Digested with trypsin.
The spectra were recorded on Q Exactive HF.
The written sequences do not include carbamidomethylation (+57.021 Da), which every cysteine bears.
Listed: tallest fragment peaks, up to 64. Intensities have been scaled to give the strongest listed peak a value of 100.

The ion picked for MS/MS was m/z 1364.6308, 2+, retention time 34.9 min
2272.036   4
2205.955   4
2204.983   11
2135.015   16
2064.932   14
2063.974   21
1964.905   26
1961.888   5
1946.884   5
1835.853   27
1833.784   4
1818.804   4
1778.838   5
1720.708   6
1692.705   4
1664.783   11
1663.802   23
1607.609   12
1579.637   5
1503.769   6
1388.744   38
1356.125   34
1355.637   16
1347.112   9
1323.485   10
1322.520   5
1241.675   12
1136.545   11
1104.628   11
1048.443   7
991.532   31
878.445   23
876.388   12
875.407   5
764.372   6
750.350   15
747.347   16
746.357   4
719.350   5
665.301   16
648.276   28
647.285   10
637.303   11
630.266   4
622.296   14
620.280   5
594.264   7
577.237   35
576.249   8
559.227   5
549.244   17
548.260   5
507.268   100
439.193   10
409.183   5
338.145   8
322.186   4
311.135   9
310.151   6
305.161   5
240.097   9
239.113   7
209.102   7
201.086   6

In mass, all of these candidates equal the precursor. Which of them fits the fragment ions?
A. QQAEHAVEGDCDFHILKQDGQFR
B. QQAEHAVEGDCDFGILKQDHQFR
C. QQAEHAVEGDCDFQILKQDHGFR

Option A.

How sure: high, 99%
Assigned peaks:
322.186	y2
507.268	y4
622.296	y5
750.350	y6
878.445	y7
991.532	y8
1104.628	y9
1241.675	y10
1388.744	y11
1503.769	y12
1663.802	y13
1778.838	y14
1835.853	y15
1964.905	y16
2063.974	y17
2135.015	y18
2272.036	y19
1136.545	y19²⁺
594.264	b5
665.301	b6
764.372	b7
305.161	y2-NH3
1818.804	y15-NH3
1946.884	y16-H2O
239.113	b2-H2O
240.097	b2-NH3
310.151	b3-H2O
311.135	b3-NH3
439.193	b4-H2O
576.249	b5-H2O
577.237	b5-NH3
647.285	b6-H2O
648.276	b6-NH3
746.357	b7-H2O
747.347	b7-NH3
875.407	b8-H2O
876.388	b8-NH3
1048.443	b10-NH3
1322.520	b12-H2O
1323.485	b12-NH3
1607.609	b14-NH3
1720.708	b15-NH3
1833.784	b16-NH3
1961.888	b17-NH3
2204.983	b19-NH3
637.303	a6
1355.637	precursor-H2O²⁺
1356.125	precursor-NH3²⁺
201.086	int. AE
209.102	int. HA
338.145	int. AEH
409.183	int. AEHA